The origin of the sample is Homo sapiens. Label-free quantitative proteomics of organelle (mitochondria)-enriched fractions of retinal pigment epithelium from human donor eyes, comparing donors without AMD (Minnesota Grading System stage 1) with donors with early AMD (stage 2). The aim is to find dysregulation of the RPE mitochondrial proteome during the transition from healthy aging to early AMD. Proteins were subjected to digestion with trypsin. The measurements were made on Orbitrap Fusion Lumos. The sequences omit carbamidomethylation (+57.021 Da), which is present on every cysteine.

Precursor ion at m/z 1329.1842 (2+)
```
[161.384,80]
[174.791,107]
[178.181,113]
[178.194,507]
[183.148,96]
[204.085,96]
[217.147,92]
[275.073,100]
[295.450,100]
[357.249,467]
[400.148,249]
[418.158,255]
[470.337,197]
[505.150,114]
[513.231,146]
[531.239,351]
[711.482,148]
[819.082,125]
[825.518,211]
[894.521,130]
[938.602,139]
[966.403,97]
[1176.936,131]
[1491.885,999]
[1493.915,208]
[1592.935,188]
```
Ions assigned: 357.249 y3, 470.337 y4, 711.482 y6, 825.518 y7, 938.602 y8, 1491.885 y13, 1592.935 y14, 418.158 b4, 531.239 b5, 400.148 b4-H2O, 513.231 b5-H2O
Match: SNSEIICCTTPSLQQLNLQLPLK
ID confidence: 90%
Close rivals: none in contention
Modified residues: only the fixed ones
Molecular formula: C113H193N31O38S2
Precursor error: -1.0 ppm
Explained intensity: 61%
Bond coverage: 9 of 22
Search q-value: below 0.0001
Organism: Homo sapiens
Precursor neutral mass: 2656.354 Da
Order not fixed by the main ion series: S1-E4, I6-T9, P11-Q15, L18-Q19, P21-K23